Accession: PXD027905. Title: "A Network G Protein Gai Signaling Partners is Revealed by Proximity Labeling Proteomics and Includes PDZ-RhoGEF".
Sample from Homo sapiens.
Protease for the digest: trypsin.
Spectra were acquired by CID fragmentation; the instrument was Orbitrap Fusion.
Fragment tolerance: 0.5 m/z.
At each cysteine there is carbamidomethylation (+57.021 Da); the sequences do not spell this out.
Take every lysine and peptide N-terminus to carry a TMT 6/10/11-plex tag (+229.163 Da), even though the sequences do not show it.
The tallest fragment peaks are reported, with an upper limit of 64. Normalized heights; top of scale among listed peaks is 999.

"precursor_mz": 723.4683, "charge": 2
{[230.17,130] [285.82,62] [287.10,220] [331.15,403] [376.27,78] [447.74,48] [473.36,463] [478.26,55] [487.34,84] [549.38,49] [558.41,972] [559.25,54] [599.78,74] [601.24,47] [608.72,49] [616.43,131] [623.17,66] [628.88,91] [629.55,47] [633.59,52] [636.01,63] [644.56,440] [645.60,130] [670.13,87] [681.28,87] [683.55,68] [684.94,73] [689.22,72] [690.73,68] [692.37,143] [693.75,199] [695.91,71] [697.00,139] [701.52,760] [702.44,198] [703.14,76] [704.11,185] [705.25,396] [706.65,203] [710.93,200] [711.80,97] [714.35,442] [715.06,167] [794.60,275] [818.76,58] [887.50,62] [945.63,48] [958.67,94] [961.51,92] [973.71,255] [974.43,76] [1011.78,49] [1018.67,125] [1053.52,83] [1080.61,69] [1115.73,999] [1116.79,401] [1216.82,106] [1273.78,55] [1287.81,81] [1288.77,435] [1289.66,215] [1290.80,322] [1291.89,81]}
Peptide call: TPSTKPK
Probability correct: 0.90
Elemental formula: C57[13C]12H119N12[15N]3O17 | Precursor mass error: -0.1 ppm | Share of listed intensity explained: 39% | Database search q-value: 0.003 | Organism: Homo sapiens
Identified fragments:
  376.27 y1 +K
  473.36 y2 +P
  1018.67 y5 +STK
  1115.73 y6 +P
  558.41 y6++
  331.15 b1 +T
  616.43 b4 +PST
  973.71 b5 +K
  549.38 y6-H2O++
  487.34 a3
  945.63 a5
  714.35 precursor-H2O++
  1116.79 y6 isotope